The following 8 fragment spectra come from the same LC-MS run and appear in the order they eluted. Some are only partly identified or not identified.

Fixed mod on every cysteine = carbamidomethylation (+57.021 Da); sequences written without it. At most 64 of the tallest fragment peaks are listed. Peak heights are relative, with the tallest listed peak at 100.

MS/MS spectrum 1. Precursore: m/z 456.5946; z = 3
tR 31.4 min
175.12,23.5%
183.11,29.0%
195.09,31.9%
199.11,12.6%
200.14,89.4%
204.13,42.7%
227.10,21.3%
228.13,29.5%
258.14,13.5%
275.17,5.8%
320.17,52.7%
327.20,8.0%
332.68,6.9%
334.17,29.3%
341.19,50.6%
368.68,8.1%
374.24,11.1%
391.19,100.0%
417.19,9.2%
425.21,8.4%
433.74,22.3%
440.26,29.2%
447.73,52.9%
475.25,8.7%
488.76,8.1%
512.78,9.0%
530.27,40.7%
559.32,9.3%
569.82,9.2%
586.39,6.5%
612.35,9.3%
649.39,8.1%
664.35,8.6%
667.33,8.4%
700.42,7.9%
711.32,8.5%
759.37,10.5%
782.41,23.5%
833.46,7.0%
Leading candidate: MRELHNLVVQK at M+1 99%
Modified residues: none
Calculated monoisotopic mass: 1365.7551 Da
Species: Salmo salar
Order taken from the database: M1-E3, Q10-K11
Peaks accounted for: 258.14 (y2-NH3), 275.17 (y2), 327.20 (internal NLV), 334.17 (b5++), 374.24 (y3), 391.19 (b6++), 417.19 (b3), 447.73 (b7++), 488.76 (b8-NH3++), 530.27 (b4), 586.39 (y5), 667.33 (b5), 700.42 (y6)

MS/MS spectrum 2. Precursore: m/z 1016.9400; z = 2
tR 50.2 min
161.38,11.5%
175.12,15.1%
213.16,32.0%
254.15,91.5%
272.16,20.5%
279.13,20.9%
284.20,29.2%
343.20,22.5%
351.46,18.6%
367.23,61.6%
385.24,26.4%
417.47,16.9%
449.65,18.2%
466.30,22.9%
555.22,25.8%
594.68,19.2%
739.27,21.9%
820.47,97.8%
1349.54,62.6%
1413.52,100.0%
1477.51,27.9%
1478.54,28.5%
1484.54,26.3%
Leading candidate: IVATTAPCCSGDMITCM[Oxidation]K at M+1 55%; IVATTAPCCSGDM[Oxidation]ITCMK at M+1 5%
The doubt is over which residue is modified.
Peaks accounted for (first sequence): 213.16 (b2), 254.15 (internal VAT-H2O), 272.16 (internal VAT), 284.20 (b3), 367.23 (b4-H2O), 385.24 (b4), 555.22 (y4)

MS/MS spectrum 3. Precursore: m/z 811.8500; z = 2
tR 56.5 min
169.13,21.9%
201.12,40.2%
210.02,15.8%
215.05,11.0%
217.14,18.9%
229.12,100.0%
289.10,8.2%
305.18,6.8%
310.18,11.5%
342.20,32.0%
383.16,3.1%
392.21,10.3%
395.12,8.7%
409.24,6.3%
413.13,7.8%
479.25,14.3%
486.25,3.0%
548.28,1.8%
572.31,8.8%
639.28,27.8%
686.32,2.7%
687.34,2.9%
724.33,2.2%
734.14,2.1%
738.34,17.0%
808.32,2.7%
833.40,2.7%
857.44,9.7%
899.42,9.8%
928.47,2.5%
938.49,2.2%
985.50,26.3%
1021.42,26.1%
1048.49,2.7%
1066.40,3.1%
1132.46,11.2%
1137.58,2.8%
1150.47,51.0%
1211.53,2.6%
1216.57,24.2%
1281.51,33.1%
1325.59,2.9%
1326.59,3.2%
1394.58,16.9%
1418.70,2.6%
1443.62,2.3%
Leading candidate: VELMEN[Ammonia-loss]GEVCSSASK 70%
Peaks accounted for: 201.12 (a2), 229.12 (b2), 305.18 (y3), 342.20 (b3), 383.16 (internal N[Ammonia-loss]GEV), 392.21 (y4), 413.13 (internal EN[Ammonia-loss]GE), 479.25 (y5), 639.28 (y6), 738.34 (y7), 1021.42 (y10), 1132.46 (y11-H2O), 1150.47 (y11), 1281.51 (y12), 1394.58 (y13)

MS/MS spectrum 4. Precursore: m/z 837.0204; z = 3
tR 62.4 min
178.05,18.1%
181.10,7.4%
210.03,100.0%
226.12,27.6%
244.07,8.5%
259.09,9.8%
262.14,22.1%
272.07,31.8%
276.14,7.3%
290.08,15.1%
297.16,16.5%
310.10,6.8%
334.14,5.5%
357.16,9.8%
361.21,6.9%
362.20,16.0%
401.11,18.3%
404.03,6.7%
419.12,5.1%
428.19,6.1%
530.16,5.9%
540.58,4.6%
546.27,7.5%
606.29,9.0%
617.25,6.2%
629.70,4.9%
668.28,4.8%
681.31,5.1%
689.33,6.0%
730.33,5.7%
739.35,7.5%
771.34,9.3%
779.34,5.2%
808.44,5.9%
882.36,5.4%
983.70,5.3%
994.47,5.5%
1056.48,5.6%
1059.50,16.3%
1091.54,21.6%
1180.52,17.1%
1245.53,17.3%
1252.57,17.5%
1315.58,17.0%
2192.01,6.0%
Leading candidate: ECEEYCGVM[Oxidation]KDPGEGEFLKTN at M+1 90%
Modified residues: oxidation on M9
Calculated monoisotopic mass: 2507.0291 Da
Species: Salmo salar
Order taken from the database: E1-C2, E4-D11, P12-L18, K19-N21
Peaks accounted for: 272.07 (b2-H2O), 290.08 (b2), 334.14 (internal GEF), 362.20 (y3), 401.11 (b3-H2O), 419.12 (b3), 530.16 (b4-H2O), 546.27 (y10++), 617.25 (internal PGEGEF), 1091.54 (y10)

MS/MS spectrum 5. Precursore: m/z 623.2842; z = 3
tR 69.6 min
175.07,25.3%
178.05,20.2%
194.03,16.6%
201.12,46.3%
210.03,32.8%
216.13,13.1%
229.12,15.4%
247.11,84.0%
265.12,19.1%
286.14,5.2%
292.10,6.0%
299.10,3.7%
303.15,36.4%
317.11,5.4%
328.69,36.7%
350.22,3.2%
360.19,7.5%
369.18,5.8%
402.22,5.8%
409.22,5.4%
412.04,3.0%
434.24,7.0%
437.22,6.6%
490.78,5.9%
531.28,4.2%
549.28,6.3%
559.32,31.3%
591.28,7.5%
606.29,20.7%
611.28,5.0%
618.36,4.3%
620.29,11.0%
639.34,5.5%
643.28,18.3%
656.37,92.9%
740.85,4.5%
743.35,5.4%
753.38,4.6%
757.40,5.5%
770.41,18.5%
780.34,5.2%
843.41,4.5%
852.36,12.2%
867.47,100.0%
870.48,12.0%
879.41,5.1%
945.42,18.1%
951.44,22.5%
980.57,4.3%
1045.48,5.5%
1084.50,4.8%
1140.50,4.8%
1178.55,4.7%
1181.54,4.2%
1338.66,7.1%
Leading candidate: DSNAGELHVSDGHFVHF 90%
Modified residues: none
Calculated monoisotopic mass: 1866.8285 Da
Order taken from the database: D1-N3, G5-L7, H8-V9, S10-D11, G12-H13, H16-F17
Peaks accounted for: 175.07 (a2), 299.10 (b3-H2O), 303.15 (y2), 317.11 (b3), 402.22 (y3), 549.28 (y4), 591.28 (y10++), 740.85 (y13++), 743.35 (y6), 945.42 (y8), 1181.54 (y10)

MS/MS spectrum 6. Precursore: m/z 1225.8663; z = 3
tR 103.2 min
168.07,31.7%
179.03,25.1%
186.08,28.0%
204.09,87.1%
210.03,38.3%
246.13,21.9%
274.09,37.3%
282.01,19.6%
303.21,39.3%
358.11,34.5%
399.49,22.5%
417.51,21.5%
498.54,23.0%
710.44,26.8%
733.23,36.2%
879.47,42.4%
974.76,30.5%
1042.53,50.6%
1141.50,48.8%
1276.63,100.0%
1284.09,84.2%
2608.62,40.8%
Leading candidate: FDN[Deamidated]GDCGDLLGEVTIEDCCLNPHYGYIGADRK at M+1 55%
Peaks accounted for: 303.21 (y2), 879.47 (y8), 1042.53 (y9), 1141.50 (y19++), 1276.63 (y11), 1284.09 (y22++)

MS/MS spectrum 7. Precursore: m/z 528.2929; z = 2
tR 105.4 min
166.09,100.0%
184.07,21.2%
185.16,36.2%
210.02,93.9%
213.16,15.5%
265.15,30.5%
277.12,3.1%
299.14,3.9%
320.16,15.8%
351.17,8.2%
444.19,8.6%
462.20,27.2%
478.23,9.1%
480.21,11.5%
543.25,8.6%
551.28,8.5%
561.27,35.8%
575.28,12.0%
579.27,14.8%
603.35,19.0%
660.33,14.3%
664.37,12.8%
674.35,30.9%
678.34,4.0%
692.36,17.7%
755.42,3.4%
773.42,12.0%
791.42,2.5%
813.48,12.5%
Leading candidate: IVTGTGYVVF 80%
Peaks accounted for: 166.09 (y1), 185.16 (a2), 213.16 (b2), 265.15 (y2), 320.16 (internal GYV), 674.35 (b7-H2O), 692.36 (b7), 773.42 (b8-H2O), 791.42 (b8)

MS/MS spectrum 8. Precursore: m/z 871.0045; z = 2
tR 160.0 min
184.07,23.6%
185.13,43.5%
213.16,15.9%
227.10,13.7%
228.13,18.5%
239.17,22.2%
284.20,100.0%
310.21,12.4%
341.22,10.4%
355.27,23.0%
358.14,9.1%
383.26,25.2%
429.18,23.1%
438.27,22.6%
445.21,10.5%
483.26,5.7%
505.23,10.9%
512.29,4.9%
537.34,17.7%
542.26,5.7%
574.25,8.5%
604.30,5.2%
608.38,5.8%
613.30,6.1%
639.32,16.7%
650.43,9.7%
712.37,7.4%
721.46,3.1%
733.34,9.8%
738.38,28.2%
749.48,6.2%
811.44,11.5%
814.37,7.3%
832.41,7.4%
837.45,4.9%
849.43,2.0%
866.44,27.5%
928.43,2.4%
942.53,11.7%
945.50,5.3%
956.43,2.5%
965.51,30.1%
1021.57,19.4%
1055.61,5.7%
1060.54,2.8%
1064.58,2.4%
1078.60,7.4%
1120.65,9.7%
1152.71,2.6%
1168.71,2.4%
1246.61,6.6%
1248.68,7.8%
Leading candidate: LAVVPEMAPLVQVLVY 70%
Peaks accounted for: 185.13 (b2), 284.20 (b3), 310.21 (internal PLV), 341.22 (internal LVQ), 355.27 (a4), 358.14 (internal PEM), 383.26 (b4), 429.18 (internal PEMA), 438.27 (internal PLVQ), 537.34 (internal PLVQV), 639.32 (internal PEMAPL), 650.43 (internal PLVQVL), 811.44 (b8), 1021.57 (b10), 1120.65 (b11)

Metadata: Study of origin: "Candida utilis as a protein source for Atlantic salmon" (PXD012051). Taxon: Salmo salar. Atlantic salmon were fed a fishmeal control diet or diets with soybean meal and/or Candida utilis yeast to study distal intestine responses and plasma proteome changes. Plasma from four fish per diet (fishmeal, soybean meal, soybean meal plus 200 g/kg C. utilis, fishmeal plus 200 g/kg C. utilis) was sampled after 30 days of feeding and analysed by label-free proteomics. Experimental condition: material: blood plasma. Digestion: trypsin. The peptides were measured on Q Exactive.